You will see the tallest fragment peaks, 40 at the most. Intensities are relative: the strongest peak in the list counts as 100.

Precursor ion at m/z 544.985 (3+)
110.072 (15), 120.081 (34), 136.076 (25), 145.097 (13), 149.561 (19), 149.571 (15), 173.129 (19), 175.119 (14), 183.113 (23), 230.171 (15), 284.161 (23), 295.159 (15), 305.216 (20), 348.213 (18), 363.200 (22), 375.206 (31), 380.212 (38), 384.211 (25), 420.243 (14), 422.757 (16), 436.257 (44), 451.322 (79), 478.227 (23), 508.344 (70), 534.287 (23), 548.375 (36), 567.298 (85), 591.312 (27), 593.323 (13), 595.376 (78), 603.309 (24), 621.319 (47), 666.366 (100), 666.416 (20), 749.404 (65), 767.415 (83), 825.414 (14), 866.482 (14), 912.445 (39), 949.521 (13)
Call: [TMTpro]-MMVTVTASGK[TMTpro]
Confidence: near certain
Modified residues: a TMTpro tag on the N-terminus and a TMTpro tag on K10
Chemical formula: C58[13C]14H127N13[15N]4O20S2
Theoretical neutral mass: 1631.9236 Da
Matched intensity: 51%
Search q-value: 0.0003
Protein: ER membrane protein complex subunit 1 (Emc1, Q8C7X2)
Measured neutral mass: 1631.933 Da
Residues whose order the peaks leave open: none
Fragment annotation:
305.216 tag ion
436.257 b1
451.322 y1
508.344 y2
567.298 b2
595.376 y3
666.366 b3
666.416 y4
749.404 b4-H2O
767.415 b4
866.482 b5
949.521 b6-H2O

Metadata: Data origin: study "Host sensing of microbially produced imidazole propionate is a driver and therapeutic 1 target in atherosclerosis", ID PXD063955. Species: Mus musculus. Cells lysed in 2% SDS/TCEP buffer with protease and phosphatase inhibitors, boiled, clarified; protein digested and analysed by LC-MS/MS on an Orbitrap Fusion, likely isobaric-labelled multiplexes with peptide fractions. Digest: trypsin. Spectra were acquired by HCD fragmentation; the instrument was Orbitrap Fusion.